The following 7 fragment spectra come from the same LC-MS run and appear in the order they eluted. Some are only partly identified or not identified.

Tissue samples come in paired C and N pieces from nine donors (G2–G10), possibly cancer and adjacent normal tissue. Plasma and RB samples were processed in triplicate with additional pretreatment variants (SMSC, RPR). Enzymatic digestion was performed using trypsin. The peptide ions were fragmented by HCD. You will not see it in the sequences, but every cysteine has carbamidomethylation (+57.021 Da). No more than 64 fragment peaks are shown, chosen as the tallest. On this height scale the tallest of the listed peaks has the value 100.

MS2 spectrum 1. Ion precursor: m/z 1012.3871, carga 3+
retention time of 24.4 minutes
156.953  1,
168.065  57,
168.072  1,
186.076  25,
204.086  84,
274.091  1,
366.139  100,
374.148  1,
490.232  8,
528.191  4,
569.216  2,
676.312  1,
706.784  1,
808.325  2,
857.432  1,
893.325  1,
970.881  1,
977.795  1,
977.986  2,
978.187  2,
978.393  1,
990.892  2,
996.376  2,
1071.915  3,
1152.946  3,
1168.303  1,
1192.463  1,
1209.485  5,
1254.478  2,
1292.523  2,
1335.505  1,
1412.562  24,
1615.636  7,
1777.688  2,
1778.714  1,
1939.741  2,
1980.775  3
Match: VN[Glycan:HexNAc5Hex5]CCWPMDK 0.90
Fragment matches:
156.953  1 ?,
168.065  57 ox HexNAc-2H2O,
168.072  1 ?,
186.076  25 ox HexNAc-H2O,
204.086  84 ox HexNAc,
274.091  1 ?,
366.139  100 ox HexHexNAc,
374.148  1 b3,
490.232  8 y4,
528.191  4 ox Hex2HexNAc,
569.216  2 ?,
676.312  1 y5,
706.784  1 Y1 2+,
808.325  2 Y2 2+,
857.432  1 ?,
893.325  1 ?,
970.881  1 ?,
977.795  1 ?,
977.986  2 ?,
978.187  2 ?,
978.393  1 ?,
990.892  2 ?,
996.376  2 y7,
1071.915  3 ?,
1152.946  3 ?,
1168.303  1 ?,
1192.463  1 ?,
1209.485  5 Y0,
1254.478  2 ?,
1292.523  2 ?,
1335.505  1 ?,
1412.562  24 Y1,
1615.636  7 Y2,
1777.688  2 Y3,
1778.714  1 ?,
1939.741  2 Y4,
1980.775  3 ?

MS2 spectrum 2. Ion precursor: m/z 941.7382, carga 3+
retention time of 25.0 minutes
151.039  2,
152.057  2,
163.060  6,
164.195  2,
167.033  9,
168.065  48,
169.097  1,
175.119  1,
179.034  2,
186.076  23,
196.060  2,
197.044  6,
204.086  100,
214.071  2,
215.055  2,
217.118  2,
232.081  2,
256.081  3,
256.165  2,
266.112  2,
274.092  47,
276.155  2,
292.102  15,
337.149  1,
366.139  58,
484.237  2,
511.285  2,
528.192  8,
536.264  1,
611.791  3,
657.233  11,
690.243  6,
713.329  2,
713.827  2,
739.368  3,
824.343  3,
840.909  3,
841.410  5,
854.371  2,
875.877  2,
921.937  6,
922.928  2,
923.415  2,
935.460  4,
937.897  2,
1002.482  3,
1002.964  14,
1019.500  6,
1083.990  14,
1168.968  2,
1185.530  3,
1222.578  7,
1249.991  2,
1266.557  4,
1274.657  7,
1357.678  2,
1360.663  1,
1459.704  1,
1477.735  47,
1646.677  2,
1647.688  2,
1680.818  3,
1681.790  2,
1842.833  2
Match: AAIPSALDTN[Glycan:HexNAc3Hex4NeuAc1]SSK 0.90
Fragment matches:
151.039  2 ?,
152.057  2 ?,
163.060  6 ?,
164.195  2 ?,
167.033  9 ?,
168.065  48 ox HexNAc-2H2O,
169.097  1 ?,
175.119  1 ?,
179.034  2 ?,
186.076  23 ox HexNAc-H2O,
196.060  2 ?,
197.044  6 ?,
204.086  100 ox HexNAc,
214.071  2 ?,
215.055  2 ?,
217.118  2 y2-NH3,
232.081  2 ?,
256.081  3 ?,
256.165  2 b3,
266.112  2 ?,
274.092  47 ox NeuAc-H2O,
276.155  2 ?,
292.102  15 ox NeuAc,
337.149  1 ?,
366.139  58 ox HexHexNAc,
484.237  2 int(PSALD),
511.285  2 b6,
528.192  8 ox Hex2HexNAc,
536.264  1 y5,
611.791  3 ?,
657.233  11 ox HexHexNAcNeuAc,
690.243  6 ?,
713.329  2 ?,
713.827  2 ?,
739.368  3 Y1 2+,
824.343  3 ?,
840.909  3 Y2 2+,
841.410  5 Y2 2+ M+1,
854.371  2 ?,
875.877  2 ?,
921.937  6 Y3 2+,
922.928  2 ?,
923.415  2 ?,
935.460  4 ?,
937.897  2 ?,
1002.482  3 y10-NH3,
1002.964  14 Y4 2+,
1019.500  6 y10,
1083.990  14 Y5 2+,
1168.968  2 ?,
1185.530  3 ?,
1222.578  7 ?,
1249.991  2 ?,
1266.557  4 ?,
1274.657  7 Y0,
1357.678  2 ?,
1360.663  1 ?,
1459.704  1 ?,
1477.735  47 Y1,
1646.677  2 ?,
1647.688  2 ?,
1680.818  3 Y2,
1681.790  2 ?,
1842.833  2 Y3

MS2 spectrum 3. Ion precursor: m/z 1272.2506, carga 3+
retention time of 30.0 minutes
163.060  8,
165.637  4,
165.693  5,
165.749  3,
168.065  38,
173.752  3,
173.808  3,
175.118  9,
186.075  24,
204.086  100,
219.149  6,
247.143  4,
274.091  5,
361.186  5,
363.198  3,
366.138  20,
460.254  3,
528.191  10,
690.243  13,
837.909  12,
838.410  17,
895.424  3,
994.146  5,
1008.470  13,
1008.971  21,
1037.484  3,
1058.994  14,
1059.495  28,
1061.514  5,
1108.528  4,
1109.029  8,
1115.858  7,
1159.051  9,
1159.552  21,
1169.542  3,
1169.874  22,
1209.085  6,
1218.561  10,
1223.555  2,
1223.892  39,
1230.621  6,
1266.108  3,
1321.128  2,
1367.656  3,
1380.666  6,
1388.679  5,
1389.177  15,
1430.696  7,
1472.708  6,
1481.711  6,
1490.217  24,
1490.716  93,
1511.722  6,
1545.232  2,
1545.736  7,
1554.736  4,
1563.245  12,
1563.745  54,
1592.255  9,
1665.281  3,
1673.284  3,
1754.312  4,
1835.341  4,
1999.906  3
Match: FVNVTVTPEDQCRPNNVCTGVLTR, glycosylated (about 1038 Da of glycan, composition uncertain) 0.90
Fragment matches:
163.060  8 ?,
165.637  4 ?,
165.693  5 ?,
165.749  3 ?,
168.065  38 ox HexNAc-2H2O,
173.752  3 ?,
173.808  3 ?,
175.118  9 y1,
186.075  24 ox HexNAc-H2O,
204.086  100 ox HexNAc,
219.149  6 a2,
247.143  4 b2,
274.091  5 ?,
361.186  5 b3,
363.198  3 ?,
366.138  20 ox HexHexNAc,
460.254  3 b4,
528.191  10 ox Hex2HexNAc,
690.243  13 ?,
837.909  12 y14 2+,
838.410  17 y14 2+ M+1,
895.424  3 y15 2+,
994.146  5 ?,
1008.470  13 y17 2+,
1008.971  21 y17 2+ M+1,
1037.484  3 ?,
1058.994  14 y18 2+,
1059.495  28 y18 2+ M+1,
1061.514  5 Y2 3+,
1108.528  4 y19 2+,
1109.029  8 y19 2+ M+1,
1115.858  7 ?,
1159.051  9 y20 2+,
1159.552  21 y20 2+ M+1,
1169.542  3 Y4 3+,
1169.874  22 ?,
1209.085  6 ?,
1218.561  10 ?,
1223.555  2 Y5 3+,
1223.892  39 ?,
1230.621  6 ?,
1266.108  3 ?,
1321.128  2 ?,
1367.656  3 ?,
1380.666  6 ?,
1388.679  5 Y0 2+,
1389.177  15 Y0 2+ M+1,
1430.696  7 ?,
1472.708  6 ?,
1481.711  6 ?,
1490.217  24 Y1 2+,
1490.716  93 ?,
1511.722  6 ?,
1545.232  2 ?,
1545.736  7 ?,
1554.736  4 ?,
1563.245  12 Y1+Fuc 2+,
1563.745  54 ?,
1592.255  9 ?,
1665.281  3 ?,
1673.284  3 ?,
1754.312  4 ?,
1835.341  4 ?,
1999.906  3 ?

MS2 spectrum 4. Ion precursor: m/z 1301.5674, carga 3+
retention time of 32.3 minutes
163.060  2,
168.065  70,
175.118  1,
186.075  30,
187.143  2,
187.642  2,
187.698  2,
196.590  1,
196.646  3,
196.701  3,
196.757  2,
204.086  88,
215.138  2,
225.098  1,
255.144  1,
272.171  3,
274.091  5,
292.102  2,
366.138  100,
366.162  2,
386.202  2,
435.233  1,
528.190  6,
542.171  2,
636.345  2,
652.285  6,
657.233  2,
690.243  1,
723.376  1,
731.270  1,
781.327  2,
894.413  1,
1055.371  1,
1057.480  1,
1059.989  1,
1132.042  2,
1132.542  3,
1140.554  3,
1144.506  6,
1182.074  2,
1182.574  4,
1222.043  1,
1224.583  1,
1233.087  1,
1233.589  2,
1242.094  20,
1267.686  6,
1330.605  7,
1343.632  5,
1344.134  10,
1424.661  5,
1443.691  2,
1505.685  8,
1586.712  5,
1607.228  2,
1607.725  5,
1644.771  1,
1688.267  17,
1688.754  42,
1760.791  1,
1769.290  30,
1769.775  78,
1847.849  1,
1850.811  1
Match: TINGIHSNISVSYLEGCYPR with an N-glycan of about 1623 Da, composition not settled 0.90
Fragment matches:
163.060  2 ?,
168.065  70 ox HexNAc-2H2O,
175.118  1 y1,
186.075  30 ox HexNAc-H2O,
187.143  2 a2,
187.642  2 ?,
187.698  2 ?,
196.590  1 ?,
196.646  3 ?,
196.701  3 ?,
196.757  2 ?,
204.086  88 ox HexNAc,
215.138  2 b2,
225.098  1 int(HS),
255.144  1 y2-NH3,
272.171  3 y2,
274.091  5 ?,
292.102  2 ?,
366.138  100 ox HexHexNAc,
366.162  2 ?,
386.202  2 b4,
435.233  1 y3,
528.190  6 ox Hex2HexNAc,
542.171  2 ?,
636.345  2 b6,
652.285  6 y5,
657.233  2 ?,
690.243  1 ?,
723.376  1 b7,
731.270  1 ?,
781.327  2 y6,
894.413  1 y7,
1055.371  1 ?,
1057.480  1 y8,
1059.989  1 ?,
1132.042  2 ?,
1132.542  3 ?,
1140.554  3 Y0 2+,
1144.506  6 y9,
1182.074  2 ?,
1182.574  4 ?,
1222.043  1 ?,
1224.583  1 ?,
1233.087  1 ?,
1233.589  2 ?,
1242.094  20 Y1 2+,
1267.686  6 ?,
1330.605  7 y11,
1343.632  5 Y2 2+,
1344.134  10 Y2 2+ M+1,
1424.661  5 Y3 2+,
1443.691  2 y12,
1505.685  8 Y4 2+,
1586.712  5 Y5 2+,
1607.228  2 ?,
1607.725  5 ?,
1644.771  1 y14,
1688.267  17 ?,
1688.754  42 ?,
1760.791  1 ?,
1769.290  30 ?,
1769.775  78 ?,
1847.849  1 ?,
1850.811  1 ?

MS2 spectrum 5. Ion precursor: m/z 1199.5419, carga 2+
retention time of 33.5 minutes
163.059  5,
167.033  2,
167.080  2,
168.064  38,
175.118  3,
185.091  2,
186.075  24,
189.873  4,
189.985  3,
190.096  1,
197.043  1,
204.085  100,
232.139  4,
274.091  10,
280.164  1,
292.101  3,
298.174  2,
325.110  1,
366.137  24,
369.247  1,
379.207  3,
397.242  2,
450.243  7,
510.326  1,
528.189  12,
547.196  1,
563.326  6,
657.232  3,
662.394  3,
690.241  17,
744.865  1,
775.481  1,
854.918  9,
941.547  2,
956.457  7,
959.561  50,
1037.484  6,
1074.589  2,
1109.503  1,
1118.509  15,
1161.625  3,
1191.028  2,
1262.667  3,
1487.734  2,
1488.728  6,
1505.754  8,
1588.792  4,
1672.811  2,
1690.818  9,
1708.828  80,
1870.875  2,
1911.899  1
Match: ENTSDPSLVIAFGR, glycosylated (about 892 Da of glycan, composition uncertain) 0.90
Fragment matches:
163.059  5 ?,
167.033  2 ?,
167.080  2 int(PS-H2O),
168.064  38 ox HexNAc-2H2O,
175.118  3 y1,
185.091  2 int(PS),
186.075  24 ox HexNAc-H2O,
189.873  4 ?,
189.985  3 ?,
190.096  1 ?,
197.043  1 ?,
204.085  100 ox HexNAc,
232.139  4 y2,
274.091  10 ?,
280.164  1 int(PSL-H2O),
292.101  3 ?,
298.174  2 int(PSL),
325.110  1 ?,
366.137  24 ox HexHexNAc,
369.247  1 ?,
379.207  3 y3,
397.242  2 int(PSLV),
450.243  7 y4,
510.326  1 int(PSLVI),
528.189  12 ox Hex2HexNAc,
547.196  1 b5,
563.326  6 y5,
657.232  3 ?,
662.394  3 y6,
690.241  17 ?,
744.865  1 ?,
775.481  1 y7,
854.918  9 Y1 2+,
941.547  2 y9-H2O,
956.457  7 Y2 2+,
959.561  50 y9,
1037.484  6 Y3 2+,
1074.589  2 y10,
1109.503  1 ?,
1118.509  15 Y4 2+,
1161.625  3 y11,
1191.028  2 ?,
1262.667  3 y12,
1487.734  2 ?,
1488.728  6 ?,
1505.754  8 Y0,
1588.792  4 ?,
1672.811  2 ?,
1690.818  9 ?,
1708.828  80 Y1,
1870.875  2 ?,
1911.899  1 Y2

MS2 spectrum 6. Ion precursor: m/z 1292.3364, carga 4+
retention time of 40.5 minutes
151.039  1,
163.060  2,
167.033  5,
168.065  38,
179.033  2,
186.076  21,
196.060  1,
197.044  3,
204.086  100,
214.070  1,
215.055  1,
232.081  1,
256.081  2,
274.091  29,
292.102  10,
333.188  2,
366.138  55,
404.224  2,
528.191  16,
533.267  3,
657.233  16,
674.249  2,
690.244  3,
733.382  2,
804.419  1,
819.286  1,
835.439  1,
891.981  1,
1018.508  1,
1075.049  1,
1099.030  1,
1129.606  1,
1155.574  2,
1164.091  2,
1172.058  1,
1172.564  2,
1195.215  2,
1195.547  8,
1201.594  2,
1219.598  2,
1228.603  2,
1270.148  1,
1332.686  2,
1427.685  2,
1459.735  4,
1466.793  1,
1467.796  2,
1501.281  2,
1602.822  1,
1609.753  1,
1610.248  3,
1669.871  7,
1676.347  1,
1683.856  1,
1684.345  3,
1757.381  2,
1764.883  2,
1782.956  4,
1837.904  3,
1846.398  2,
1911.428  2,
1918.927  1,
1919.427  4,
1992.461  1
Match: no peptide assigned

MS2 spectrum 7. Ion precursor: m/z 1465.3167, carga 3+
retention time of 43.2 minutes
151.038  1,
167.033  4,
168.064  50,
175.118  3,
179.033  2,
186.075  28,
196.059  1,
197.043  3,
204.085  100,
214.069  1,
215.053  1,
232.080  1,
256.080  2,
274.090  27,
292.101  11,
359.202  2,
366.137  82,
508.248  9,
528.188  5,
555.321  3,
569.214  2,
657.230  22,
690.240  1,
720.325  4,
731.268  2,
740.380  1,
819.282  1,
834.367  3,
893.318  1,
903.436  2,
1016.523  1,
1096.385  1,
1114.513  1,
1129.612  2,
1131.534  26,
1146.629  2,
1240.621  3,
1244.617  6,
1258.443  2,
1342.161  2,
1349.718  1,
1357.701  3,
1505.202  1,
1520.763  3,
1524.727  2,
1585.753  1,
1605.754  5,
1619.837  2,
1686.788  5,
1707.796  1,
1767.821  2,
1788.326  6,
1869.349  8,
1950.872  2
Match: LLN[Glycan:HexNAc5Hex5NeuAc1]TTDVYLLPSLNPDGFER 0.90
Fragment matches:
151.038  1 ?,
167.033  4 ?,
168.064  50 ox HexNAc-2H2O,
175.118  3 y1,
179.033  2 ?,
186.075  28 ox HexNAc-H2O,
196.059  1 ?,
197.043  3 ?,
204.085  100 ox HexNAc,
214.069  1 ?,
215.053  1 ?,
232.080  1 ?,
256.080  2 ?,
274.090  27 ox NeuAc-H2O,
292.101  11 ox NeuAc,
359.202  2 ?,
366.137  82 ox HexHexNAc,
508.248  9 y4,
528.188  5 ox Hex2HexNAc,
555.321  3 ?,
569.214  2 ?,
657.230  22 ox HexHexNAcNeuAc,
690.240  1 ?,
720.325  4 y6,
731.268  2 ?,
740.380  1 b7-NH3,
819.282  1 ?,
834.367  3 y7,
893.318  1 ?,
903.436  2 b8-NH3,
1016.523  1 b9-NH3,
1096.385  1 ?,
1114.513  1 y10-NH3,
1129.612  2 b10-NH3,
1131.534  26 y10,
1146.629  2 b10,
1240.621  3 Y1 2+,
1244.617  6 y11,
1258.443  2 ?,
1342.161  2 Y2 2+,
1349.718  1 ?,
1357.701  3 y12,
1505.202  1 ?,
1520.763  3 y13,
1524.727  2 ?,
1585.753  1 ?,
1605.754  5 ?,
1619.837  2 y14,
1686.788  5 ?,
1707.796  1 ?,
1767.821  2 ?,
1788.326  6 ?,
1869.349  8 ?,
1950.872  2 ?